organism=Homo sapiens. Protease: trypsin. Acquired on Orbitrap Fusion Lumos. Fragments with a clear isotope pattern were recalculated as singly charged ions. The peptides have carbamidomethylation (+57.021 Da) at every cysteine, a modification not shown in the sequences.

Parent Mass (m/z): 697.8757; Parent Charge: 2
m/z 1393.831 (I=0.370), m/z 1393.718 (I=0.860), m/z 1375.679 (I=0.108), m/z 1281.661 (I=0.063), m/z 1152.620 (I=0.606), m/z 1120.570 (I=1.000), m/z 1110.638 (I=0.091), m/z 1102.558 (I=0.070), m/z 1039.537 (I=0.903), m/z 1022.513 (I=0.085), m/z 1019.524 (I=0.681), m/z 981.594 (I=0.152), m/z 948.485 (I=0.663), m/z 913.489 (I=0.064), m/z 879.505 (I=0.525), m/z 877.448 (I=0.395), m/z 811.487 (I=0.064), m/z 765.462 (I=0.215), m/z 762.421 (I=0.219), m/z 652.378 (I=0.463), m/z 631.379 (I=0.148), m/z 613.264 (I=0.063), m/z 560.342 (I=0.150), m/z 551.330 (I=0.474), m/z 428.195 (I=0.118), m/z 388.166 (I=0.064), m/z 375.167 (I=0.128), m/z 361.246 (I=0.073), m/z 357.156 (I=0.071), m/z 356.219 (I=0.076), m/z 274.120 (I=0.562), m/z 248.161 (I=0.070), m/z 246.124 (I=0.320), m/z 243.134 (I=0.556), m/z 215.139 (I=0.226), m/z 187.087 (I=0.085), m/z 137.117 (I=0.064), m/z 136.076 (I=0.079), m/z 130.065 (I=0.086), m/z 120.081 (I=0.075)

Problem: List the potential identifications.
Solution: {"LEICNLTPDALK[Label:13C(6)15N(2)]": "99%"}

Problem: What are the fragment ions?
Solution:
- y1-H2O, 137.117
- a2, 215.139
- b2, 243.134
- b3, 356.219
- int ICN, 388.166
- y5, 551.330
- b5-NH3, 613.264
- y6, 652.378
- y7, 765.462
- y8, 879.505
- y9-NH3, 1022.513
- y9, 1039.537
- y10, 1152.620
- y11, 1281.661

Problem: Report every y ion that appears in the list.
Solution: y5, y6, y7, y8, y9, y10 and y11.

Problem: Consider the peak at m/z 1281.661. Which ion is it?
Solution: For m/z 1281.661, the assignment is y11: the last 11 residues (EICNLTPDALK), charge 1+.

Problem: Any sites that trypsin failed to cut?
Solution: The peptide contains none.